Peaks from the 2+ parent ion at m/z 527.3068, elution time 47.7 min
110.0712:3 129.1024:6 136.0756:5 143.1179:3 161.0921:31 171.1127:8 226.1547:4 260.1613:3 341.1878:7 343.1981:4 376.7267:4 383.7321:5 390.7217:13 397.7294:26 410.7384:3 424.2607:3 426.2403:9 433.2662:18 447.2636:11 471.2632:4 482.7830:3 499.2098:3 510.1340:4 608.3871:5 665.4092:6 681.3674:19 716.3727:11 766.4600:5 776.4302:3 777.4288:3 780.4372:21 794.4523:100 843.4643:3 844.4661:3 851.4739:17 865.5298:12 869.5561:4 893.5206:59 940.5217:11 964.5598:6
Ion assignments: 794.4523 -> b(7), 893.5206 -> b(8), 161.0921 -> y(2), 397.7294 -> b(7)²⁺, 681.3674 -> int(PRQLGE), 865.5298 -> a(8), 447.2636 -> b(8)²⁺, 940.5217 -> y(9), 171.1127 -> int(LG), 964.5598 -> b(9), 665.4092 -> b(6), 608.3871 -> b(5), 766.4600 -> a(7), 143.1179 -> int(LG-CO), 844.4661 -> y(8) isotope, 777.4288 -> b(7)-NH3, 843.4643 -> y(8), 482.7830 -> b(9)²⁺, 260.1613 -> y(3)
Top hit: IPRQLGEVAA
Assignment confidence: 99%
Formula: C46H80N14O14
Calculated mass: 1052.5978 Da
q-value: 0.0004
From protein: Utrophin (UTRN, P46939)
Organism: Homo sapiens
Precursor neutral mass: 1052.599 Da
Order taken from the database: R3-L5

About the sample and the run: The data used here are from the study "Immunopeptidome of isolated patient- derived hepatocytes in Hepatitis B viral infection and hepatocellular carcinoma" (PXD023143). Sample source (organism): Homo sapiens. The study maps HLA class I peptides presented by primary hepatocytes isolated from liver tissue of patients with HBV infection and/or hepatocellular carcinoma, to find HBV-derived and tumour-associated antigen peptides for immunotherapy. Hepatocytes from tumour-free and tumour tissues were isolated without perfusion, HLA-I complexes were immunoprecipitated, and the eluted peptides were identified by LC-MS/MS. HLA-I immunoprecipitation from isolated hepatocytes; peptides eluted with 0.15% TFA, 10 kDa filtered, C18/HLB desalted; nanoLC (50 cm C18, 2 h gradient) on Orbitrap Fusion Lumos, positive mode, DDA with HCD fragmentation. Sample details: extract: HLA-I bound peptides (immunoprecipitation). The peptides went into the measurement without being digested by a protease. Fragmentation was carried out by HCD, with Orbitrap Fusion Lumos as the instrument.